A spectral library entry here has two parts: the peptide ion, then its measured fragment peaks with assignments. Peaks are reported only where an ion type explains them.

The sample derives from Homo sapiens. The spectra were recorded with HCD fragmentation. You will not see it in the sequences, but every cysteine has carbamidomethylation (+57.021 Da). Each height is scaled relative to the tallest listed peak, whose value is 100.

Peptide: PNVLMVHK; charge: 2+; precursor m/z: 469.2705
110.0719 20.3 "imm(H)"
129.1026 30.0 "y1-H2O"
130.0868 9.7 "y1-NH3"
147.1132 29.9 "y1"
184.1087 13.9 "a2"
212.1036 100.0 "b2"
266.1621 13.5 "y2-H2O"
284.1730 27.4 "y2"
311.1720 52.2 "b3"
383.2406 13.7 "y3"
396.2159 7.0 "b7++"
424.2553 9.2 "b4"
460.2682 20.1 "parent-H2O++"
460.7558 48.0 "parent-NH3++"
481.2628 6.4 "LMVH internal"
514.2819 25.5 "y4"
555.2964 12.7 "b5"
627.3662 63.4 "y5"
654.3685 12.2 "b6"
726.4389 59.1 "y6"
791.4292 13.3 "b7"
823.4576 6.6 "y7-NH3"
840.4783 52.9 "y7"
Estimated confidence: near certain

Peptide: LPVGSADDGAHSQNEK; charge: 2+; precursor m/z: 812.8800
110.0721 6.8 "imm(H)"
169.1332 16.7 "PV-CO internal"
183.1496 14.9 "a2"
197.1287 10.7 "PV internal"
211.1440 37.2 "b2"
310.2110 12.1 "b3"
525.2974 8.9 "b6"
605.2914 32.6 "y5"
658.2806 33.0 "y13++"
707.8109 9.6 "y14++"
742.3425 16.7 "y6"
756.3427 100.0 "y15++"
803.8798 12.2 "parent-H2O++"
870.4078 15.4 "y8"
985.4427 14.0 "y9"
1100.4575 16.7 "y10"
1315.5513 59.3 "y13"
1414.6382 29.3 "y14"
Estimated confidence: near certain

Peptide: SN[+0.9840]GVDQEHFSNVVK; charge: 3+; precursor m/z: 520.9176
110.0722 25.3 "imm(H)"
120.0818 18.9 "imm(F)"
129.1031 100.0 "y1-H2O"
130.0871 73.9 "y1-NH3"
147.1137 96.0 "y1"
185.0568 25.3 "b2-H2O"
203.0676 42.2 "b2"
242.0788 19.3 "b3-H2O"
244.0945 32.4 "DQ internal"
246.1826 61.3 "y2"
260.0885 22.5 "b3"
285.1364 14.2 "HF internal"
301.1513 15.2 "SNV internal"
415.7330 21.2 "y7++"
459.2959 13.5 "y4"
510.1981 17.7 "DQEH internal"
535.2800 18.1 "y9-H2O++"
535.7731 40.9 "y9-NH3++"
546.3288 52.3 "y5"
593.2863 13.6 "y10-NH3++"
601.7974 73.2 "y10++"
651.3325 14.7 "y11++"
679.8441 39.7 "y12++"
693.3969 67.7 "y6"
737.3557 16.9 "y13++"
830.4574 62.0 "y7"
959.5012 26.1 "y8"
Estimated confidence: near certain

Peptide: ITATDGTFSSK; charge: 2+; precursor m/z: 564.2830
120.0813 100.0 "imm(F)"
129.1029 81.6 "y1-H2O"
130.0864 11.3 "y1-NH3"
147.1132 25.5 "y1"
187.1448 33.4 "a2"
197.1291 31.0 "b2-H2O"
215.1392 41.7 "b2"
234.1455 22.4 "y2"
321.1778 21.3 "y3"
468.2489 9.6 "y4"
626.3168 9.9 "y6"
741.3398 23.5 "y7"
842.3922 30.6 "y8"
1014.4775 28.2 "y10"
Estimated confidence: near certain

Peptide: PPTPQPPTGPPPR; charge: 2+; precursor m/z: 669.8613
195.1126 10.4 "b2"
199.1077 8.2 "PT internal"
226.1182 17.4 "PQ internal"
252.1342 10.8 "GPP internal"
278.1488 6.5 "b3-H2O"
296.1601 46.4 "b3"
409.7291 38.6 "y8++"
424.2181 5.1 "PTPQ internal"
466.2785 5.5 "y4"
493.2762 5.0 "a5"
521.2712 18.4 "b5"
522.2845 33.8 "y10++"
563.8035 5.5 "y11-H2O++"
572.8057 11.1 "y11++"
612.3315 5.1 "y12-H2O++"
612.8206 6.0 "y12-NH3++"
660.8529 18.0 "parent-H2O++"
721.3958 12.5 "y7"
818.4501 100.0 "y8"
873.4473 8.9 "b9"
946.5152 8.7 "y9"
1026.5424 5.1 "y10-NH3"
1043.5621 99.8 "y10"
1144.6100 25.1 "y11"
1241.6647 18.5 "y12"
Estimated confidence: near certain

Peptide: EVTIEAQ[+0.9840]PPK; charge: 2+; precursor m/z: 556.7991
129.1039 1.5 "y1-H2O"
130.0871 1.4 "y1-NH3"
147.1137 1.7 "y1"
187.1457 27.3 "TI-CO internal"
201.1249 39.6 "a2"
211.1100 8.7 "b2-H2O"
215.1403 2.7 "TI internal"
226.1570 3.4 "y2-H2O"
227.1050 2.8 "Q[+0.9840]P internal"
229.1208 8.7 "b2"
243.1362 1.7 "IE internal"
244.1684 16.9 "y2"
312.1582 16.5 "b3-H2O"
323.2092 2.8 "y3-H2O"
341.2204 100.0 "y3"
425.2447 3.4 "b4-H2O"
452.2541 2.9 "y4-H2O"
470.2661 2.5 "y4"
541.3020 12.6 "y5"
652.3316 8.3 "y6-H2O"
670.3458 50.1 "y6"
783.4305 14.2 "y7"
884.4797 33.1 "y8"
Estimated confidence: near certain